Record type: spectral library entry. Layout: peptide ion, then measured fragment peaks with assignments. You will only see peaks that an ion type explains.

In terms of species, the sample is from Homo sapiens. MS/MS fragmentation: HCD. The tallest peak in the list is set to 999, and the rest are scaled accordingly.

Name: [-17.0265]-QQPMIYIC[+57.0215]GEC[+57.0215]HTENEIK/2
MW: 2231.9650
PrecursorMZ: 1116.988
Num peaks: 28
110.071 118 Imm-H
129.102 248 y1-H2O+
130.086 114 y1-NH3+
136.075 110 Imm-Y
147.112 119 y1+
201.105 113 PM-CO internal
229.100 435 PM internal
240.098 80 b2+
260.196 129 y2+
337.150 999 b3+
342.184 302 PMI internal
440.195 87 a4+
468.190 907 b4+
505.246 110 PMIY internal
553.282 189 a5+
581.275 569 b5+
688.777 55 y11++
733.367 117 y6+
744.331 165 b6+
826.850 103 y13++
870.416 146 y7+
997.430 128 y16++
1030.457 94 y8+
1216.515 258 y10+
1359.531 95 y11-NH3+
1376.552 355 y11+
1489.637 191 y12+
1652.695 276 y13+
Confidence: 99%

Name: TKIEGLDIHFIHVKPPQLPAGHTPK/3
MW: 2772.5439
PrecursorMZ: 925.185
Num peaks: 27
101.071 108 Imm-Q
110.071 249 Imm-H
120.081 185 Imm-F
129.102 999 y1-H2O+
147.112 179 y1+
226.155 93 y2-H2O+
230.149 491 b2+
243.133 135 IE internal
244.165 349 y2+
325.222 123 b3-H2O+
343.233 221 b3+
345.212 95 y3+
562.809 122 y11-H2O++
569.303 141 b10-NH3++
571.816 493 y11++
702.886 175 b12++
707.385 209 y7+
752.412 132 b13++
1045.564 108 y10+
1124.616 90 y11-H2O+
1142.629 545 y11+
1151.643 143 y21++
1216.151 107 y22++
1267.686 119 b11+
1270.717 124 y12+
1272.711 155 y23++
1404.749 102 b12+
Confidence: 99%

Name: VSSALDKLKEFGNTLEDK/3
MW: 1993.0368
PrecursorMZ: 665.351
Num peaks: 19
120.081 365 Imm-F
129.102 192 y1-H2O+
131.082 73 SA-CO internal
147.113 112 y1+
159.077 72 SA internal
159.113 372 a2+
169.098 64 b2-H2O+
187.108 285 b2+
256.132 106 b3-H2O+
262.140 165 y2+
391.187 63 y3+
659.354 70 p-H2O+++
768.899 140 y13++
776.385 136 y7+
825.442 198 y14++
860.959 175 y15++
904.477 738 y16++
947.994 999 y17++
1052.485 168 y9+
Confidence: 99%

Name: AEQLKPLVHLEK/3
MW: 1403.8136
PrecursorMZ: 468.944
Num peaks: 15
110.071 236 Imm-H
129.102 999 y1-H2O+
130.086 326 y1-NH3+
147.112 620 y1+
173.092 975 a2+
183.076 247 b2-H2O+
201.086 506 b2+
263.652 159 y4++
329.145 171 b3+
389.238 199 y3+
482.302 154 y8++
526.297 326 y4+
593.869 274 y10-H2O++
594.361 391 y10-NH3++
835.502 765 y7+
Confidence: 99%

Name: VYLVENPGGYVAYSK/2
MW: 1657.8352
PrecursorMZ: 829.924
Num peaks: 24
129.102 246 y1-H2O+
136.075 445 Imm-Y
147.113 109 y1+
185.165 159 LV-CO internal
213.160 114 LV internal
234.144 136 y2+
235.143 549 a2+
249.159 56 YL-CO internal
263.138 999 b2+
277.153 108 YL internal
375.165 92 PGGY internal
376.222 403 b3+
397.207 88 y3+
468.244 171 y4+
474.233 107 PGGYV internal
505.266 70 YLVE internal
545.271 91 PGGYVA internal
567.311 91 y5+
844.420 63 y8+
941.471 526 y9+
1055.517 152 y10+
1184.551 163 y11+
1283.626 83 y12+
1284.622 85 y12+ isotope
Confidence: 99%